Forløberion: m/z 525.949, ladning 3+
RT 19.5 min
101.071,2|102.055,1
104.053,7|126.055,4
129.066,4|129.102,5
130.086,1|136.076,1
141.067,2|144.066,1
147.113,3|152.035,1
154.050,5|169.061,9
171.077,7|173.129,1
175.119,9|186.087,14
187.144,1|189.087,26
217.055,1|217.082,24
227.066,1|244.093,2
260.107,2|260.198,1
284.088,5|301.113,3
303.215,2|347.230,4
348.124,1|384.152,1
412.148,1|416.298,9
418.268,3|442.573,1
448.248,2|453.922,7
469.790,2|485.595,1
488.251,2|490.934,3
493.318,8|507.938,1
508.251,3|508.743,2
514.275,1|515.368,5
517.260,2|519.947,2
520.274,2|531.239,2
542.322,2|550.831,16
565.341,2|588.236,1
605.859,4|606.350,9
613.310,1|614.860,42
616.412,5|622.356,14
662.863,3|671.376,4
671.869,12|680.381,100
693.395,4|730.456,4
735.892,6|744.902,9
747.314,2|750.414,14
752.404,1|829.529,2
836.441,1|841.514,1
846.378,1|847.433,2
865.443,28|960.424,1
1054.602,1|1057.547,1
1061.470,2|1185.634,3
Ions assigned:
  175.119 y1
  303.215 y2
  416.298 y3
  515.368 y4
  616.412 y5
  730.456 y6
  829.529 y7
  493.318 y8 2+
  550.831 y9 2+
  614.860 y10 2+
  680.381 y11 2+
  453.922 y11 3+
  744.902 y12 2+
  217.082 b2
  348.124 b3
  747.314 b6
  846.378 b7
  960.424 b8
  1061.470 b9
  531.239 b9 2+
  542.322 y9-NH3 2+
  605.859 y10-H2O 2+
  606.350 y10-NH3 2+
  671.376 y11-H2O 2+
  671.869 y11-NH3 2+
  735.892 y12-H2O 2+
  189.087 a2
  519.947 p-H2O 3+
  520.274 p-NH3 3+
  244.093 int QD
  260.107 int MQ
  101.071 immonium Q
  102.055 immonium E
  104.053 immonium M
Peptide: SEMQDRVNTVLKR
Match confidence: 99%
Next best: none
PTMs: none; Chemical formula: C64H114N22O22S; Monoisotopic mass: 1574.8199 Da; Share of listed intensity explained: 65%; Bonds covered: 12 of 12; From protein: Sulfate-transporting ATPase (Celly_2078, F0REC4); Neutral mass: 1574.825 Da
Another precursor seems to contribute: GQDGAGFASIK (2+), giving y1 147.113, b2 186.087, y2 260.198, b3 301.113, y3 347.230, y4 418.268, y6 622.356, y7 693.395, y8 750.414, y9 865.443

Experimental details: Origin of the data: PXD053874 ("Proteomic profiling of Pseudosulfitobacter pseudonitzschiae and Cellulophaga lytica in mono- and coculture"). Organisms in this study: Cellulophaga lytica and Pseudosulfitobacter pseudonitzschiae. The digest was prepared with trypsin. The fragmentation method was HCD, and the measurements were made on Orbitrap Exploris 480.